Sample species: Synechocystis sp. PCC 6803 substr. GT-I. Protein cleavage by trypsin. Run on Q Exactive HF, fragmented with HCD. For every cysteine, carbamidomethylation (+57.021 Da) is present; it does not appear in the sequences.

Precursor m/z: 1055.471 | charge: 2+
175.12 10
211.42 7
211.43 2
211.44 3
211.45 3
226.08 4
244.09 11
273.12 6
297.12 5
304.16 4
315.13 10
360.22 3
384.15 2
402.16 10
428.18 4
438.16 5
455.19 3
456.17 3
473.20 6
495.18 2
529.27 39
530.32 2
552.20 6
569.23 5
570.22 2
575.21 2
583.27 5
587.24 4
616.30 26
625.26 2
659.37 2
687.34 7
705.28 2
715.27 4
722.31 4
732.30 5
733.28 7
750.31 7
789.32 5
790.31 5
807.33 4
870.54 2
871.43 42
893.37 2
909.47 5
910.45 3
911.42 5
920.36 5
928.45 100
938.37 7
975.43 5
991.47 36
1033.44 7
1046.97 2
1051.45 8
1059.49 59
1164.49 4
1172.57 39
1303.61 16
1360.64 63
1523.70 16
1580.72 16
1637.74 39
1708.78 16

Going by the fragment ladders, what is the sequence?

The precursor, m/z 1055.471 with charge state 2+, has neutral mass 2108.927 Da.

The y-ion series, read from the C-terminus, with a start of 19.018 (water plus a proton):
y1 175.12: +156.10 = R
y2 304.16: +129.04 = E
y4 529.27: +225.11 = a gap that may be P + Q (this step gives no order)
y5 616.30: +87.03 = S
y6 687.34: +71.04 = A
y8 871.43: +184.09 = a gap that may be P + S (this step gives no order)
y9 928.45: +57.02 = G
y10 1059.49: +131.04 = M
y11 1172.57: +113.08 = L/I
y12 1303.61: +131.04 = M
y13 1360.64: +57.03 = G
y14 1523.70: +163.06 = Y
y15 1580.72: +57.02 = G
y16 1637.74: +57.02 = G
y17 1708.78: +71.04 = A
How far from the last y ion to MH+? 401.15 = an unread stretch

b series, N-terminal residue first, counted from a proton (1.007):
b? 273.12: +272.11 = an unread stretch
b? 402.16: +129.04 = E
b? 473.20: +71.04 = A
b? 587.24: +114.04 = tentatively N, or G + G
b? 750.31: +163.07 = Y
b? 807.33: +57.02 = G
b? 938.37: +131.04 = M
b? 1051.45: +113.08 = L/I

So far the sequence reads [272.11]EAGGYGMLMG[184.09]AS[225.11]ER, with masses in place of the unread parts. Mass does not tell L from I, so L stands for either.

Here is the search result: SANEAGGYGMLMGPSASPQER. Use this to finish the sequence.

SAN accounts for the 272.11 gap (calc. 272.112).
PS accounts for the 184.09 gap (calc. 184.085).
PQ accounts for the 225.11 gap (calc. 225.111).
The peptide's calculated mass is 2108.926 Da.

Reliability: near certain
Identified fragments: y1 = 175.12, int NE-H2O = 226.08, int NE = 244.09, b3 = 273.12, int ANE-H2O = 297.12, y2 = 304.16, int ANE = 315.13, b4-H2O = 384.15, b4 = 402.16, b5-H2O = 455.19, b5-NH3 = 456.17, b5 = 473.20, y4 = 529.27, b7-H2O = 569.23, b7-NH3 = 570.22, b7 = 587.24, y5 = 616.30, y6 = 687.34, a8 = 722.31, b8-H2O = 732.30, b8-NH3 = 733.28, b8 = 750.31, b9-H2O = 789.32, b9-NH3 = 790.31, b9 = 807.33, y8 = 871.43, y9-NH3 = 911.42, b10-H2O = 920.36, y9 = 928.45, b10 = 938.37, b11-H2O = 1033.44, precursor-NH3^2 = 1046.97, b11 = 1051.45, y10 = 1059.49, b12-H2O = 1164.49, y11 = 1172.57, y12 = 1303.61, y13 = 1360.64, y14 = 1523.70, y15 = 1580.72, y16 = 1637.74, y17 = 1708.78